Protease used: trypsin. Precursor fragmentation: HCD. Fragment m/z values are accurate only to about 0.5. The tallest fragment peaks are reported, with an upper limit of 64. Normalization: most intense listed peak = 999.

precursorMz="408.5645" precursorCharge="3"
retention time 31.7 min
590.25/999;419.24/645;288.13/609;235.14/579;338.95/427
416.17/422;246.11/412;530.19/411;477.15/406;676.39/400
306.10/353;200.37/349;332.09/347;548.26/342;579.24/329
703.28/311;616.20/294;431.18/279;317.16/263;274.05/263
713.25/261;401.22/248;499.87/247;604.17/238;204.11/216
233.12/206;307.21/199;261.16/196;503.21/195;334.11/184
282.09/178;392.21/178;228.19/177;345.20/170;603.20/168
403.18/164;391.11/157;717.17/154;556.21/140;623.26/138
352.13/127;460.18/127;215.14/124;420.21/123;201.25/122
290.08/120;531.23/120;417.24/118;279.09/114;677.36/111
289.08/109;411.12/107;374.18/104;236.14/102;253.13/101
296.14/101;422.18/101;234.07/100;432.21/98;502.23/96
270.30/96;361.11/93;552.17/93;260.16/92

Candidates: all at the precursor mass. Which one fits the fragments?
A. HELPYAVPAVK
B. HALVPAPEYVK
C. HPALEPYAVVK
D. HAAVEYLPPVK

Candidate C. b and y ions matched to peaks: 4 for A, 1 for B, 13 for C and 2 for D.

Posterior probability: 99%
Marked peaks: 235.14 is b2 | 246.11 is y2 | 288.13 is b3-H2O | 290.08 is y5++ | 306.10 is b3 | 338.95 is y6++ | 345.20 is y3 | 401.22 is b4-H2O | 416.17 is y4 | 417.24 is y4 M+1 | 419.24 is b4 | 420.21 is b4 M+1 | 548.26 is b5 | 579.24 is y5 | 676.39 is y6 | 677.36 is y6 M+1